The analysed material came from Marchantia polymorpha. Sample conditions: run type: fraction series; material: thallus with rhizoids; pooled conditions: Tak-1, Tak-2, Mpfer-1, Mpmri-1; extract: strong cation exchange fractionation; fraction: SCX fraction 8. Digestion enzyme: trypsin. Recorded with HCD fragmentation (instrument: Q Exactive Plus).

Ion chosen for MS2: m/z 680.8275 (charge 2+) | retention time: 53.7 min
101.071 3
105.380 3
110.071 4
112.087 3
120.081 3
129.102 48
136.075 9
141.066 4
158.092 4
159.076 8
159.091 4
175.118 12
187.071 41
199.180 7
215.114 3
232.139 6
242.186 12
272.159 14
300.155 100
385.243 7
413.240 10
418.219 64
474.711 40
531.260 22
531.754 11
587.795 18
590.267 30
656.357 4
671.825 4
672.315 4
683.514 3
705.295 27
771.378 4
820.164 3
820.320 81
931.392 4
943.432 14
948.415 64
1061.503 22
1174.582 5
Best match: GELLKDDGDWGR, probability 0.99
Molecular formula: C58H89N17O21
Calculated mass: 1359.6419 Da
Error: -1.1 ppm
Intensity explained: 83%
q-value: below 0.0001
Neutral mass: 1359.640 Da
Order not shown by the fragments: G1-E2, G8-D9
Labelled peaks:
  112.087 immonium R-NH3
  158.092 y1-NH3+
  159.076 a2+
  159.091 immonium W
  175.118 y1+
  187.071 b2+
  215.114 y2-NH3+
  232.139 y2+
  242.186 internal LK
  272.159 a3+
  300.155 b3+
  385.243 a4+
  413.240 b4+
  418.219 y3+
  474.711 y8++
  587.795 y10++
  590.267 y5+
  656.357 b6+
  671.825 parent-H2O++
  672.315 parent-NH3++
  705.295 y6+
  820.320 y7+
  931.392 y8-NH3+
  943.432 b9+
  948.415 y8+
  1061.503 y9+
  1174.582 y10+